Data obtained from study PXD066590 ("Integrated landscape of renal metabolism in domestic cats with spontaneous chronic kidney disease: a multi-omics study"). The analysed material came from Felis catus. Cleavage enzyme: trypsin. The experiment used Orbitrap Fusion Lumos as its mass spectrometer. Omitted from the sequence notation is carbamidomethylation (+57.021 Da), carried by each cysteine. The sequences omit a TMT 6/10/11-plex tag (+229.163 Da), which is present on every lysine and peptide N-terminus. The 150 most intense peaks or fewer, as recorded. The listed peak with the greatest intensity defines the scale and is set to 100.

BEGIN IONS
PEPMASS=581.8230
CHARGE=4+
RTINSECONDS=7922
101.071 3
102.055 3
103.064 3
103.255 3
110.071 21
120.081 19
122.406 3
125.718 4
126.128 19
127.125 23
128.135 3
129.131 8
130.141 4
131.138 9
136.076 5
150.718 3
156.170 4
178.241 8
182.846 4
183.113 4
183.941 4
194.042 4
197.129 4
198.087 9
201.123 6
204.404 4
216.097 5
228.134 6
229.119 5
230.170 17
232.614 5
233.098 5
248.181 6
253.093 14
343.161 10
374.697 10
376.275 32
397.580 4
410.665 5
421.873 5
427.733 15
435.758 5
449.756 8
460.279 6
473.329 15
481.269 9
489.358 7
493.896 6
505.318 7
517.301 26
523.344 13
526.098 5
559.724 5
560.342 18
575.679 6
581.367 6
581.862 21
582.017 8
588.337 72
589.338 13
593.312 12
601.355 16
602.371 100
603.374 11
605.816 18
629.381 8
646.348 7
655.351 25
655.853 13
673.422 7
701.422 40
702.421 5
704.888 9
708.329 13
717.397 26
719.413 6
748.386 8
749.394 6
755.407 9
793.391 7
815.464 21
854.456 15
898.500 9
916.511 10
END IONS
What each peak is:
102.055 imm E
110.071 imm H
126.128 tag reporter
127.125 tag reporter
128.135 tag reporter
129.131 tag reporter
130.141 tag reporter
131.138 tag reporter
183.113 internal-TV-H2O
198.087 internal-NT-H2O
201.123 internal-TV
216.097 internal-NT
228.134 internal-LN
229.119 internal-VE
230.170 intact tag
253.093 internal-HD
343.161 internal-VEN
376.275 y1
427.733 y5(2+)
460.279 b2
505.318 y2
517.301 b3
560.342 a4
588.337 b4
589.338 b4 isotope
602.371 y3
603.374 y3 isotope
605.816 y8(2+)
646.348 y9-H2O(2+)
655.351 y9(2+)
655.853 y9(2+) isotope
673.422 a5
701.422 b5
702.421 b5 isotope
704.888 y10(2+)
717.397 y4
755.407 y11(2+)
815.464 b6
854.456 y5
898.500 b7-H2O
916.511 b7
Proposed peptide: VMGALNTVVENLHDPEK, almost certain, 99%
Calculated monoisotopic mass: 2323.2612 Da; Intensity explained: 69%; Bonds covered: 13 of 16; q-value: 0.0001; From protein: superoxide dismutase (CYGB, A0ABI7YZ98); Protein's organism: Felis catus